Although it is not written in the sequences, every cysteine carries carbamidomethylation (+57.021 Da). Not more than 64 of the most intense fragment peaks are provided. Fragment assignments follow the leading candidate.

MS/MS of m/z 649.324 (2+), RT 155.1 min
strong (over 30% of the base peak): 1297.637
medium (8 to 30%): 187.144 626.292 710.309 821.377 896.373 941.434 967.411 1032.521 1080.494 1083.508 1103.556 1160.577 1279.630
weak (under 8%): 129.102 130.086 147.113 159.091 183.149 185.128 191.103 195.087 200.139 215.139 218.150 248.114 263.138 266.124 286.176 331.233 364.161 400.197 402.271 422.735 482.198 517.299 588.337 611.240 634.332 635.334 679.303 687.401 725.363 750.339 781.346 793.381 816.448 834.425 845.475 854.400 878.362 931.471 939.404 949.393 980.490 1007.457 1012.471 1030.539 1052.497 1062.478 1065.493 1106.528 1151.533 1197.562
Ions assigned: y1-H2O 129.102; y1-NH3 130.086; y1 147.113; int(AI) 185.128; b2 195.087; y2-H2O 200.139; y2 218.150; b3-H2O 248.114; b3 266.124; y3 331.233; y4 402.271; b5 482.198; y5 517.299; y6 588.337; b6 611.240; y7 687.401; b7 710.309; b8 781.346; y8 816.448; b9-H2O 878.362; b9 896.373; y9 931.471; b10-H2O 949.393; b10 967.411; y10 1032.521; a11 1052.497; b11-H2O 1062.478; b11 1080.494; y11 1103.556; b12 1151.533; y12 1160.577; prec 1297.637
Interpretation: HGATDEVADAIAK
Probability: 99%
Not ruled out: n/a
Modifications: none | Measured neutral mass: 1296.633 Da

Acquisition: Material from Schaalia odontolytica was analysed. Conditions of this sample: material: cell wall; medium: brain heart infusion (BHI) broth; time: 24 h growth; extract: mutanolysin-released cell wall proteins. Proteolysis was carried out with trypsin. What were the spectra measured on? Orbitrap Fusion.